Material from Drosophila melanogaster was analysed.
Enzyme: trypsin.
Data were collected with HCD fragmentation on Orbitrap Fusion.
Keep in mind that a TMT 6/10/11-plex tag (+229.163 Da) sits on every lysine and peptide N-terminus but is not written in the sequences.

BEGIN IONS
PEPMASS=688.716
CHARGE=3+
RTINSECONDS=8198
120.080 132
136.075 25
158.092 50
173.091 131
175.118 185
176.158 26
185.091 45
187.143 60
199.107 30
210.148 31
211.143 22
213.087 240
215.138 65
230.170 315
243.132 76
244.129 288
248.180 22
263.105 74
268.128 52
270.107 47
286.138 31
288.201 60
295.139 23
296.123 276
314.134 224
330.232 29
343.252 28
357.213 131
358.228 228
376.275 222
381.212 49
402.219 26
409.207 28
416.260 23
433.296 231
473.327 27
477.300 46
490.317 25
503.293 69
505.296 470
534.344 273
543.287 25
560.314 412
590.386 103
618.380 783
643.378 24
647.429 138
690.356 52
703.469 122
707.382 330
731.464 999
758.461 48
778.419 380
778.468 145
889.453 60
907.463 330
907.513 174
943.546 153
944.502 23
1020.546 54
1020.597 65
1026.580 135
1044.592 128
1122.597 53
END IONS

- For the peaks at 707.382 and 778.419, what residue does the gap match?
  For a gap of 71.037, the match is alanine (A), with residue mass 71.037.

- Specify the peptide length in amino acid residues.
  It contains 16 residues.

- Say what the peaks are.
  175.118 -> y1; 288.201 -> y2; 416.260 -> y3; 503.293 -> y4; 560.314 -> y5; 707.382 -> y6; 778.419 -> y7; 907.463 -> y8; 1020.546 -> y9; 358.228 -> b1; 505.296 -> b2; 618.380 -> b3; 731.464 -> b4; 943.546 -> b6; 1044.592 -> b7; 158.092 -> y1-NH3; 543.287 -> y5-NH3; 690.356 -> y6-NH3; 889.453 -> y8-H2O; 1026.580 -> b7-H2O; 330.232 -> a1; 477.300 -> a2; 590.386 -> a3; 703.469 -> a4; 185.091 -> int PD-CO; 187.143 -> int TL-CO; 211.143 -> int LP; 213.087 -> int PD; 215.138 -> int TL; 243.132 -> int LE; 296.123 -> int PDT-H2O; 314.134 -> int PDT; 120.080 -> Imm-F; 230.170 -> tag ion

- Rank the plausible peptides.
  QFLLPDTLEAFGSQLR (confidence 99%)

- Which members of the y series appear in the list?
  y1, y2, y3, y4, y5, y6, y7, y8 and y9.